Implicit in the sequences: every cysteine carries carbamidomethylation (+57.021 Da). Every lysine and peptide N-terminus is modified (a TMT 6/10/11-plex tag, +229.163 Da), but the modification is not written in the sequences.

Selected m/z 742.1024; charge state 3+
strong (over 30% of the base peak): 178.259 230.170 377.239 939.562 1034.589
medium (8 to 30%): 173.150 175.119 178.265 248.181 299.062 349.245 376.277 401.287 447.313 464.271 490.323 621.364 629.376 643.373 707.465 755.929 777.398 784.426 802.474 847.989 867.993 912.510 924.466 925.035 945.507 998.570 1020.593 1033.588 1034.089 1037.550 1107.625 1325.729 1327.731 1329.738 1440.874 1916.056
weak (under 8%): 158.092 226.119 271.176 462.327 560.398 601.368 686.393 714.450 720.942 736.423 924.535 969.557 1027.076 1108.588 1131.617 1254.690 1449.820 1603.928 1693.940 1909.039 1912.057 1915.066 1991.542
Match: FLMYGSKPQIAEIIR (confidence 99%)
Modified residues: only the fixed ones; Molecular formula: C98[13C]8H172N22[15N]2O25S; Calculated mass: 2223.2855 Da; Precursor error: -0.1 ppm; Explained intensity: 50%; Cleavages seen: 10 of 14; Residues the ladder does not order: G5-K7, P8-Q9
Labelled peaks: 175.119 = y1 +R; 401.287 = y3 +II; 601.368 = y5 +AE; 714.450 = y6 +I; 939.562 = y8 +PQ; 1440.874 = y11 +GSK; 720.942 = y11^2+; 1603.928 = y12 +Y; 802.474 = y12^2+; 867.993 = y13^2+ +M; 924.535 = y14^2+ +L; 377.239 = b1 +F; 490.323 = b2 +L; 621.364 = b3 +M; 784.426 = b4 +Y; 643.373 = b7^2+ +GSK; 755.929 = b9^2+ +PQ; 847.989 = b11^2+ +IA; 912.510 = b12^2+ +E; 158.092 = y1-17; 271.176 = y2-17; 349.245 = a1; 462.327 = a2; 736.423 = p-17^3+; 230.170 = tag ion; 925.035 = y14^2+ iso1
Looks chimeric with: FSPTDFLAK, charge 2, m/z 742.43; its peaks: 376.277 = y1; 447.313 = y2; 464.271 = b2; 560.398 = y3; 707.465 = y4; 777.398 = b5; 924.466 = b6; 1020.593 = y7; 1037.550 = b7; 1107.625 = y8; 1108.588 = b8

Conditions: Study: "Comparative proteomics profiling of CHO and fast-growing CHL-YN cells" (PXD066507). The specimen is from Cricetulus griseus. Experimental condition: tmt channels: CHO-K1-IgG cells, CHL-YN-IgG cells, lung tissue (triplicates); fraction: 23. Enzyme: trypsin. Spectra from Orbitrap Fusion Lumos, fragmentation method HCD.